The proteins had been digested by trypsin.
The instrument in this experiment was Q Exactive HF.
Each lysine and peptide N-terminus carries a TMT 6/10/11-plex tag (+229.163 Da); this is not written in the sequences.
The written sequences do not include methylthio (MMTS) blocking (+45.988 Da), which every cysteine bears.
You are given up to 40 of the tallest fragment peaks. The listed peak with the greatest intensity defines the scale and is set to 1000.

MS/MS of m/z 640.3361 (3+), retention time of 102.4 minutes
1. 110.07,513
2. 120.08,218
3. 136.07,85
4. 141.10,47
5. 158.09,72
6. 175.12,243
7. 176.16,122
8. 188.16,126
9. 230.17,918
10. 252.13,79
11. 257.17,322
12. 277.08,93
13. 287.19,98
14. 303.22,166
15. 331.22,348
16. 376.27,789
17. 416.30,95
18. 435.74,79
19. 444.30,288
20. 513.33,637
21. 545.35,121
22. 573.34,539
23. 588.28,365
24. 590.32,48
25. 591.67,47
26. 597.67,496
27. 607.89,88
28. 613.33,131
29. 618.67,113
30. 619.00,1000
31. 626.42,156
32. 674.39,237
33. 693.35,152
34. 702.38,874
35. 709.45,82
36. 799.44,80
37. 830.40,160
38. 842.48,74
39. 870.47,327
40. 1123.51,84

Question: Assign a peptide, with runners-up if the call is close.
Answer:
* TLEEPAM(ox)EM(ox)LHK (confident)

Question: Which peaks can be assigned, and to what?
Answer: 110.07: immonium H | 230.17: whole tag | 257.17: y2++ | 277.08: int. M(ox)E | 303.22: a1 | 331.22: b1 | 376.27: y1 | 416.30: a2 | 444.30: b2 | 513.33: y2 | 545.35: a3 | 573.34: b3 | 619.00: prec-CH4SO+++ | 626.42: y3 | 674.39: a4 | 702.38: b4 | 709.45: y4-CH4SO | 799.44: b5 | 842.48: a6 | 870.47: b6

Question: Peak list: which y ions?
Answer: y1, y2 and y3.

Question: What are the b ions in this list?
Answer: b1, b2, b3, b4, b5 and b6.

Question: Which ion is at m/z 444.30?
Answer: m/z 444.30 is assigned as b2, that is, the first 2 residues (TL), charge 1+.